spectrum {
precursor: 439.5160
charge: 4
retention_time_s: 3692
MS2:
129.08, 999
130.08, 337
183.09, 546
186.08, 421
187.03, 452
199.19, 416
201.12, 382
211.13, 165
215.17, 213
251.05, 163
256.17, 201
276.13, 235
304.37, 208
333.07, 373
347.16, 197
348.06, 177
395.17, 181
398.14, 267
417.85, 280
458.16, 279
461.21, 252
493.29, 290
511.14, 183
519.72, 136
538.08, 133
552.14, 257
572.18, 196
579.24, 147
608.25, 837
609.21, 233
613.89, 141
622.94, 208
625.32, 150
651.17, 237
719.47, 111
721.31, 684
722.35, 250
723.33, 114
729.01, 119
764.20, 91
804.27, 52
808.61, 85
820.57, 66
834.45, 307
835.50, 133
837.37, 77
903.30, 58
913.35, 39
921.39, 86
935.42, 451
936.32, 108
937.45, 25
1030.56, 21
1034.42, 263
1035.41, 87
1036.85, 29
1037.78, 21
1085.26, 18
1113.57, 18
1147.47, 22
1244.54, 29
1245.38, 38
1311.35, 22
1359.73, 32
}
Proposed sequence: LGKPDPIVTIIFKGEK
Match probability: 0.99
PTMs: none
Chemical formula: C83H139N19O22
Theoretical neutral mass: 1754.0342 Da
Intensity explained: 45%
Bond coverage: 8 of 15
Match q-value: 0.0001
Observed mass: 1754.035 Da
Ions assigned:
276.13 y2
333.07 y3
461.21 y4
834.45 y7
417.85 y7^2
935.42 y8
1244.54 y11
622.94 y11^2
1359.73 y12
729.01 y13^2
511.14 b5
256.17 b5^2
820.57 b8
921.39 b9
129.08 y1-18
613.89 y11-18^2
608.25 y5 or b6
721.31 y6 or b7
1034.42 y9 or b10
835.50 y7 isotope
936.32 y8 isotope

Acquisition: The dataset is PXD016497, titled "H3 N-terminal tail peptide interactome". Sample source (organism): Xenopus laevis. Sample conditions: material: egg extract; extract: biotinylated H3.3 N-terminal tail peptide pull-down, streptavidin beads. Proteins were proteolysed with trypsin. Spectra were recorded on Orbitrap Fusion using HCD fragmentation. Fragment masses are of low resolution, good to about 0.5 m/z.